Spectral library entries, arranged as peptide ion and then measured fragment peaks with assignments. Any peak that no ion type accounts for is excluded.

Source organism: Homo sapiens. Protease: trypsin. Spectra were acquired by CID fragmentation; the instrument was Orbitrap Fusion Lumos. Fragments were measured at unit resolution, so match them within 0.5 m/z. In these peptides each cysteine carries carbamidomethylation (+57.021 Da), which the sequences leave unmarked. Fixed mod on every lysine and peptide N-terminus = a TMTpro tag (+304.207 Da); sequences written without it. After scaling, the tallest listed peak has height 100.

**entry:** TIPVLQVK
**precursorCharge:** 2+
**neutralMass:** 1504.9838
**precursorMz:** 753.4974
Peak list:
406.23 | 26 = b1+
407.20 | 3 = b1+ M+1
451.31 | 27 = y1+
491.36 | 7 = a2+
501.39 | 11 = b2-H2O+
519.37 | 47 = b2+
550.43 | 14 = y2+
661.40 | 3 = y3-NH3+
678.55 | 14 = y3+
679.37 | 3 = y3+ M+1
687.46 | 5 = a4+
715.49 | 15 = b4+
744.47 | 12 = p-H2O++
791.52 | 20 = y4+
828.52 | 13 = b5+
829.61 | 5 = b5+ M+1
890.64 | 3 = y5+
939.56 | 2 = b6-NH3+
956.62 | 17 = b6+
957.71 | 8 = b6+ M+1
987.65 | 100 = y6+
1055.69 | 24 = b7+
1056.68 | 8 = b7+ M+1
1100.76 | 18 = y7+
1101.73 | 6 = y7+ M+1
//
ID confidence: very strong, 99%

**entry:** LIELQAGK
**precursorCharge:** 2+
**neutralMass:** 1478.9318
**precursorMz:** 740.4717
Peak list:
418.28 | 31 = b1+
451.30 | 71 = y1+
508.32 | 100 = y2+
531.33 | 75 = b2+
531.85 | 20 = y7++
579.37 | 95 = y3+
660.43 | 71 = b3+
707.45 | 61 = y4+
731.37 | 70 = p-H2O++
773.48 | 39 = b4+
820.44 | 29 = y5+
901.60 | 67 = b5+
931.53 | 30 = y6-H2O+
949.50 | 80 = y6+
950.67 | 22 = y6+ M+1
972.61 | 77 = b6+
1029.72 | 29 = b7+
1062.67 | 58 = y7+
1063.69 | 29 = y7+ M+1
//
ID confidence: very strong, 99%

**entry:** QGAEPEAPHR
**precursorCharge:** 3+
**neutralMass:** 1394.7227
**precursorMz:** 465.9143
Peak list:
353.77 | 100 = y6++
409.33 | 21 = y3+
433.34 | 5 = b1+
434.28 | 2 = b1+ M+1
454.02 | 5 = y8++
460.01 | 18 = p-H2O+++
480.27 | 6 = y4+
481.19 | 2 = y4+ M+1
490.32 | 17 = b2+
491.36 | 2 = b2+ M+1
561.38 | 20 = b3+
562.25 | 2 = b3+ M+1
609.38 | 5 = y5+
690.41 | 55 = b4+
691.39 | 13 = b4+ M+1
706.36 | 36 = y6+
707.35 | 12 = y6+ M+1
//
ID confidence: very strong, 99%